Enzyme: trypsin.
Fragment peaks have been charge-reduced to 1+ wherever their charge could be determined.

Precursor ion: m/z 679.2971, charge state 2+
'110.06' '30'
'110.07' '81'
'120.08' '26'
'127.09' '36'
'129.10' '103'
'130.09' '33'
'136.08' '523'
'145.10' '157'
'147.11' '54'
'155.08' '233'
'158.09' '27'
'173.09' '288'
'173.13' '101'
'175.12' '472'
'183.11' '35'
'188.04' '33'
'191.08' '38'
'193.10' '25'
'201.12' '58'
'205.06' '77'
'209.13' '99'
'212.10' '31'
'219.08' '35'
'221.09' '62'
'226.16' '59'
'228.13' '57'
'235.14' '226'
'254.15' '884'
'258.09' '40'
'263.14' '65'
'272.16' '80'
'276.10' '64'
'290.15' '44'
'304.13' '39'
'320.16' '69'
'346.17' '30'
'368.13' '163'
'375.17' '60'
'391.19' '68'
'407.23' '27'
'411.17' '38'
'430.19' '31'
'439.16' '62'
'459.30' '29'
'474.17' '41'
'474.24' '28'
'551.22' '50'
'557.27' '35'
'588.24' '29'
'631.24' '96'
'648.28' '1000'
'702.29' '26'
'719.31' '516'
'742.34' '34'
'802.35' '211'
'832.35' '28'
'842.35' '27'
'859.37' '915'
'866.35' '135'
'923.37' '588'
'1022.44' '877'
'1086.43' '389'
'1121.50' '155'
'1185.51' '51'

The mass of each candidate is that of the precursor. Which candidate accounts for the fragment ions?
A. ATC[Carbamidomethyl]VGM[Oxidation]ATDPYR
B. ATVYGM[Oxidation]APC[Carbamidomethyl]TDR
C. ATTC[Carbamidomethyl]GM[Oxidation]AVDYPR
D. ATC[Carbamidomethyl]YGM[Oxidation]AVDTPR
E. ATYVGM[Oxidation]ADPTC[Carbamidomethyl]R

ATVYGM[Oxidation]APC[Carbamidomethyl]TDR, labeled B. Matching the b and y ions to the spectrum gives 4 for A, 12 for B, 5 for C, 4 for D and 8 for E.

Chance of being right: 0.99
Fragment annotation:
* 175.12 = y1
* 290.15 = y2
* 391.19 = y3
* 551.22 = y4
* 648.28 = y5
* 719.31 = y6
* 866.35 = y7
* 923.37 = y8
* 1086.43 = y9
* 1185.51 = y10
* 173.09 = b2
* 272.16 = b3
* 158.09 = y1-NH3
* 631.24 = y5-NH3
* 702.29 = y6-NH3
* 802.35 = y7-CH4SO
* 859.37 = y8-CH4SO
* 1022.44 = y9-CH4SO
* 1121.50 = y10-CH4SO
* 155.08 = b2-H2O
* 254.15 = b3-H2O
* 474.24 = b5-H2O
* 145.10 = a2
* 173.13 = internal-TV-CO
* 183.11 = internal-TV-H2O
* 191.08 = internal-M[Oxidation]A-CO
* 193.10 = internal-YG-CO
* 201.12 = internal-TV
* 205.06 = internal-GM[Oxidation]
* 219.08 = internal-M[Oxidation]A
* 221.09 = internal-YG
* 235.14 = internal-VY-CO
* 258.09 = internal-PC[Carbamidomethyl]
* 263.14 = internal-VY
* 276.10 = internal-GM[Oxidation]A
* 320.16 = internal-VYG
* 368.13 = internal-YGM[Oxidation]
* 439.16 = internal-YGM[Oxidation]A
* 474.17 = internal-PC[Carbamidomethyl]TD
* 136.08 = imm. Y